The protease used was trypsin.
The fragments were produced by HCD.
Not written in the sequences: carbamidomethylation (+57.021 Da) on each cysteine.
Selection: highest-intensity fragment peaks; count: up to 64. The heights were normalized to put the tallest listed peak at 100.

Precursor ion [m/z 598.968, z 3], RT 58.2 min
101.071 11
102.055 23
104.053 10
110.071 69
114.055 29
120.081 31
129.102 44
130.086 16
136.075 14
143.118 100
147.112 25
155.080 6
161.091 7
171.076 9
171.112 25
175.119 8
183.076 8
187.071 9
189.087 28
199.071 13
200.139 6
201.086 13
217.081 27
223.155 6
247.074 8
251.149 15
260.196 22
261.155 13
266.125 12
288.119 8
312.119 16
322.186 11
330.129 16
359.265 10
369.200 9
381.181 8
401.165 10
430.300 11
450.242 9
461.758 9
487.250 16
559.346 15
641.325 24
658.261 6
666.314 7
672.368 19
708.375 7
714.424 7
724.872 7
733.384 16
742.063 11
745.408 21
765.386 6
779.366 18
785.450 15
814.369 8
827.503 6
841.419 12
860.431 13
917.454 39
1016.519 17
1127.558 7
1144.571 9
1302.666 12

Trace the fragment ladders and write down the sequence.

From precursor m/z 598.968 and charge 3+, the neutral mass comes to 1793.882 Da.

We read the y series from the C-terminus, starting from water plus a proton (19.018):
y1 147.112: +128.094 = K
y2 260.196: +113.084 = L/I
y3 359.265: +99.069 = V
y4 430.300: +71.035 = A
y5 559.346: +129.046 = E
y(n) 745.408: +186.062 = a mass that would fit W, or A + D, or E + G
y(n) 860.431: +115.023 = D
y(n) 917.454: +57.023 = G
y(n) 1016.519: +99.065 = V
y(n) 1144.571: +128.052 = Q
Intact peptide (MH+) less the final y ion: 650.32 = a gap (residues unknown)

From a start of one proton (1.007), the b ions read from the N-terminal end:
b1 114.055: +113.048 = A with the terminal +42.01
b2 201.086: +87.031 = S
b3 330.129: +129.043 = E
b4 401.165: +71.036 = A
b(n) 779.366: +378.201 = a gap (residues unknown)

From b 401.165, y 1144.571 and the neutral mass: 250.16 = a mass that would fit H + L/I

What the steps support is [Acetyl]-ASEA<gap 250.16>QVGD<gap 186.062>EAVLK; they leave the rest open. Each L may be isoleucine.

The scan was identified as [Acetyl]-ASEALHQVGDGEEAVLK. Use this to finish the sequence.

The gap of 250.16 is LH, calculated 250.143.
The gap of 186.062 is GE, calculated 186.064.
Total: 1793.880 Da calculated, 1793.882 Da from the precursor.

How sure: 99%
Annotation: 101.07 = Q immonium, 102.06 = E immonium, 110.07 = H immonium, 114.06 = b1, 129.10 = y1-H2O, 130.09 = y1-NH3, 143.12 = AV-CO internal, 147.11 = y1, 171.11 = AV internal, 183.08 = b2-H2O, 187.07 = GE internal, 189.09 = SE-CO internal, 199.07 = SE-H2O internal, 201.09 = b2, 217.08 = SE internal, 223.16 = LH-CO internal, 251.15 = LH internal, 260.20 = y2, 266.13 = HQ internal, 288.12 = SEA internal, 312.12 = b3-H2O, 322.19 = ALH internal, 330.13 = b3, 359.27 = y3, 381.18 = b7-H2O 2+, 401.17 = b4, 430.30 = y4, 450.24 = ALHQ internal, 559.35 = y5, 641.33 = y12 2+, 724.87 = y14-NH3 2+, 733.38 = y14 2+, 745.41 = y7, 779.37 = b7, 841.42 = y16 2+, 860.43 = y8, 917.45 = y9, 1016.52 = y10, 1127.56 = y11-NH3, 1144.57 = y11